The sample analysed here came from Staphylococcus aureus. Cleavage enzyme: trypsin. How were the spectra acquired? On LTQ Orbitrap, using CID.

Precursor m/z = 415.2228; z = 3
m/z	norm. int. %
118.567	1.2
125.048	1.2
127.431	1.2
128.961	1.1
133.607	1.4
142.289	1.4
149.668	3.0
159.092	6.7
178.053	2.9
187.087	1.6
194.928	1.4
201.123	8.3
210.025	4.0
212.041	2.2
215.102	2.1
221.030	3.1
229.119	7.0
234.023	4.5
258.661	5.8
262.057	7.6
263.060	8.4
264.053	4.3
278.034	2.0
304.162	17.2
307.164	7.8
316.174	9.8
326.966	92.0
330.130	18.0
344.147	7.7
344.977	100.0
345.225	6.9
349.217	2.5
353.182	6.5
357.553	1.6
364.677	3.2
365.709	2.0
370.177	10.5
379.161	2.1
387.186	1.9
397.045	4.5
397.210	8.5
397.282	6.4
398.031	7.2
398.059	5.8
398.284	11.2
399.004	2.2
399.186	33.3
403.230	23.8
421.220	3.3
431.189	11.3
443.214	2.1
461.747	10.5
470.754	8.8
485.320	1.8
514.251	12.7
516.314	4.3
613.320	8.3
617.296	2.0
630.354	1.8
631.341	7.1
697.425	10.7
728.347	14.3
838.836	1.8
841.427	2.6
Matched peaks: {"y3": 403.230, "b3": 330.130, "y2": 304.162, "b7": 728.347, "b5": 514.251, "y5^2+": 316.174, "b6": 613.320, "internal-DDI": 344.147, "y5": 631.341, "y4^2+": 258.661, "y4": 516.314, "b8": 841.427, "b2": 215.102, "b4": 443.214, "y6^2+": 365.709}
Proposed peptide: VDDIAVDLVER
How sure: confident
Other possibilities: none found
Modifications: none | Chemical formula: C53H90N14O20 | Calculated monoisotopic mass: 1242.6456 Da | Error: +0.8 ppm | Intensity explained: 24% | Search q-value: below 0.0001 | Source protein: Formate acetyltransferase (pflB, Q99WZ7) | Species: Staphylococcus aureus | Residues whose order the peaks leave open: V1-D2, E10-R11